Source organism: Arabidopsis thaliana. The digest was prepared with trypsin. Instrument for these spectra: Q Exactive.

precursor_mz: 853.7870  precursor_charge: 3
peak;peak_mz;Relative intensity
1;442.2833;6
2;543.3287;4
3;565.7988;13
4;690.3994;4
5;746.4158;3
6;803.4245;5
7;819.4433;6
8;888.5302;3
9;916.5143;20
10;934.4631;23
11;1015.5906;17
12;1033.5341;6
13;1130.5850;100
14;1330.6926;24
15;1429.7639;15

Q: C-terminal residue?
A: R, arginine.

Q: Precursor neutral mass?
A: 2558.339 Da, where the mass equals 3 times (m/z − 1.00728).

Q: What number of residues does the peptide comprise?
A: 23 residues.

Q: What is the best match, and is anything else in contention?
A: KLFDELGIVAEDVPVDEFTPLGR (99%)

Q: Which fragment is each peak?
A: y10 at 1130.5850 | b12 at 1330.6926 | y8 at 934.4631 | b8 at 916.5143 | b9 at 1015.5906 | b13 at 1429.7639 | y10(2+) at 565.7988 | y7 at 819.4433 | y4 at 442.2833 | y9 at 1033.5341 | b7 at 803.4245 | y5 at 543.3287 | y6 at 690.3994 | b6 at 746.4158

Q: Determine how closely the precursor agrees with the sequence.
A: Theoretical m/z = 853.7829, thus error = +4.8 ppm.

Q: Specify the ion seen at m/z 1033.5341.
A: That's y9 at m/z 1033.5341, in other words the last 9 residues (VDEFTPLGR), charge 1+.

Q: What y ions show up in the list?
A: y4, y5, y6, y7, y8, y9 and y10.

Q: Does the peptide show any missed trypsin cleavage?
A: 1 found, after K1.